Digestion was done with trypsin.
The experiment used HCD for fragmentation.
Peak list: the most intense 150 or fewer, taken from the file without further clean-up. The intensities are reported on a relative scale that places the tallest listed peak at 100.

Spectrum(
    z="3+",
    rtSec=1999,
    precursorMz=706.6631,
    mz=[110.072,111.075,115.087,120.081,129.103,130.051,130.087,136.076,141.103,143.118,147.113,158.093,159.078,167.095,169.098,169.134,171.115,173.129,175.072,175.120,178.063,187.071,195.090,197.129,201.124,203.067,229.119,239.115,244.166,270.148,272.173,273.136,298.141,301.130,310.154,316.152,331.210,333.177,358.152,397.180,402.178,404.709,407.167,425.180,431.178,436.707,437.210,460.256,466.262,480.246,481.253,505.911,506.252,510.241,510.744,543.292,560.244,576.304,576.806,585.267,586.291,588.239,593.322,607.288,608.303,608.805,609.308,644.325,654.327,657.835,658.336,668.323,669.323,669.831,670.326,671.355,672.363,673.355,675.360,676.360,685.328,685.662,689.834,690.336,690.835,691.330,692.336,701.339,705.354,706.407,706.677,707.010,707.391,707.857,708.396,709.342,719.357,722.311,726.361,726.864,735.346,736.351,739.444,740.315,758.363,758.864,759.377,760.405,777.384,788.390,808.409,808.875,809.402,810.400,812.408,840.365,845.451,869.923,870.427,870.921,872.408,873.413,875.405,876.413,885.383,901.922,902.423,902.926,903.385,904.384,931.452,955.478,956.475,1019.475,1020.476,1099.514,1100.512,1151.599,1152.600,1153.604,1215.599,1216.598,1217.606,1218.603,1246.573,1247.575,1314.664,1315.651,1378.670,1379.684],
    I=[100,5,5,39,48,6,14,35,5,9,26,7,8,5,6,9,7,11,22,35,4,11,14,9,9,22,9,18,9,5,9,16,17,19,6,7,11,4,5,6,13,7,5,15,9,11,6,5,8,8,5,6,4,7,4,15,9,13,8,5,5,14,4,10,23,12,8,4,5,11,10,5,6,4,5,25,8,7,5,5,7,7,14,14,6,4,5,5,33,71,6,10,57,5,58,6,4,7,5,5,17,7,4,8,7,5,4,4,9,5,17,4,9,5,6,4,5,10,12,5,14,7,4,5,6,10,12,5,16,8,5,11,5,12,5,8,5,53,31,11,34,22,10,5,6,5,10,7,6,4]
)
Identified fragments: 110.072 [Imm-H], 111.075 [Imm-H iso1], 120.081 [Imm-F], 136.076 [Imm-Y], 158.093 [y1-NH3], 159.078 [int DA-CO], 169.134 [int PV-CO], 173.129 [int SI-CO], 175.072 [a2], 175.120 [y1], 187.071 [int DA], 197.129 [int PV], 201.124 [int SI], 203.067 [b2], 229.119 [int ID], 239.115 [int TH], 273.136 [int HY-CO], 298.141 [b3-H2O], 301.130 [int HY], 310.154 [int ATH], 316.152 [b3], 331.210 [y3], 402.178 [int THY], 404.709 [y7-CH4SO^2+], 425.180 [int DATH], 431.178 [b4], 436.707 [y7^2+], 437.210 [y7^2+ iso1], 460.256 [y4], 481.253 [int PVFH], 510.241 [y8^2+], 510.744 [y8^2+ iso1], 543.292 [y5-CH4SO], 576.304 [y10-CH4SO^2+], 576.806 [y10-CH4SO^2+ iso1], 607.288 [y5], 608.303 [y10^2+], 608.805 [y10^2+ iso1], 609.308 [y10^2+ iso2], 657.835 [y11-CH4SO^2+], 658.336 [y11-CH4SO^2+ iso1], 668.323 [y17^3+], 685.328 [precursor-CH4SO^3+], 685.662 [precursor-CH4SO^3+ iso1], 689.834 [y11^2+], 690.336 [y11^2+ iso1], 690.835 [y11^2+ iso2], 691.330 [y11^2+ iso3], 722.311 [b7-H2O], 726.361 [y12-CH4SO^2+], 726.864 [y12-CH4SO^2+ iso1], 735.346 [y6], 736.351 [y6 iso1], 758.363 [y12^2+], 758.864 [y12^2+ iso1], 808.409 [y7-CH4SO], 869.923 [y15-CH4SO^2+], 870.427 [y15-CH4SO^2+ iso1], 870.921 [y15-CH4SO^2+ iso2], 872.408 [y7], 873.413 [y7 iso1], 885.383 [b8-H2O], 901.922 [y15^2+], 902.423 [y15^2+ iso1], 902.926 [y15^2+ iso2], 903.385 [b8], 904.384 [b8 iso1], 955.478 [y8-CH4SO], 956.475 [y8-CH4SO iso1], 1019.475 [y8], 1020.476 [y8 iso1], 1099.514 [b10], 1100.512 [b10 iso1], 1151.599 [y10-CH4SO], 1152.600 [y10-CH4SO iso1], 1153.604 [y10-CH4SO iso2], 1215.599 [y10], 1216.598 [y10 iso1], 1217.606 [y10 iso2], 1218.603 [y10 iso3], 1246.573 [b11], 1247.575 [b11 iso1], 1314.664 [y11-CH4SO], 1378.670 [y11], 1379.684 [y11 iso1]
Putative peptide: DSIDATHYPVFHQM(+15.99)EGVR, 0.99
Modifications: oxidation on M14
Molecular formula: C92H136N26O30S
Calculated monoisotopic mass: 2116.9636 Da
Explained intensity: 62%
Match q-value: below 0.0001
Observed mass: 2116.967 Da